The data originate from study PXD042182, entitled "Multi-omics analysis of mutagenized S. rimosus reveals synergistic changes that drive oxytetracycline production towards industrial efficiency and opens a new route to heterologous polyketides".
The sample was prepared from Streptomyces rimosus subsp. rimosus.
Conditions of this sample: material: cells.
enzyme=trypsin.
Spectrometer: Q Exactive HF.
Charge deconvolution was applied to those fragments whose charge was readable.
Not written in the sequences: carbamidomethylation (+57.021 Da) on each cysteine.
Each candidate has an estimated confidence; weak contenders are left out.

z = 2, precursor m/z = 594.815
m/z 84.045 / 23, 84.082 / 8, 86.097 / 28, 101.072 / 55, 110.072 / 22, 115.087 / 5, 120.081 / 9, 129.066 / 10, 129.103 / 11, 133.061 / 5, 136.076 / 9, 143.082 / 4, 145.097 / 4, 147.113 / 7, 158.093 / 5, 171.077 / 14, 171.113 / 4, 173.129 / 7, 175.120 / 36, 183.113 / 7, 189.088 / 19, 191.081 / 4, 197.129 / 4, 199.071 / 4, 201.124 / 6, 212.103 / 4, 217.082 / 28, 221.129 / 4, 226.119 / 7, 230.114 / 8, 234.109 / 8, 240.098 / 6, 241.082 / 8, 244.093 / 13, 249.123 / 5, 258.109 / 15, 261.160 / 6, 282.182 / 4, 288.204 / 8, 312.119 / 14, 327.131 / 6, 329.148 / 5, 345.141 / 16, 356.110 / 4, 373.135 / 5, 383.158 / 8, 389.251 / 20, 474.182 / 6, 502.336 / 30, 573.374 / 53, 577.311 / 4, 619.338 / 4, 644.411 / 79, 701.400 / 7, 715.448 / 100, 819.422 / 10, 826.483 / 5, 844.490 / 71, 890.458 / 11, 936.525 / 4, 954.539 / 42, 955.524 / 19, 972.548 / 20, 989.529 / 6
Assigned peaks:
175.120	y1
288.204	y2
389.251	y3
502.336	y4
573.374	y5
644.411	y6
715.448	y7
844.490	y8
972.548	y9
217.082	b2
345.141	b3
474.182	b4
158.093	y1-17
826.483	y8-18
954.539	y9-18
955.524	y9-17
199.071	b2-18
327.131	b3-18
189.088	a2
115.087	int AA-28
143.082	int AA
230.114	int QE-28
240.098	int QE-18
244.093	int DQ
258.109	int QE
329.148	int QEA
373.135	int DQE
84.045	immonium E-18
86.097	immonium L/I
101.072	immonium Q
Potential peptides:
1) TDQEAAALTLR (high)
Elemental formula: C49H85N15O19
From protein: Methionine--tRNA ligase (metG, A0ABY3Z3T8)
Position in protein: 478-488
Species: Streptomyces rimosus
Precursor neutral mass: 1187.615 Da
Order taken from the database: T1-D2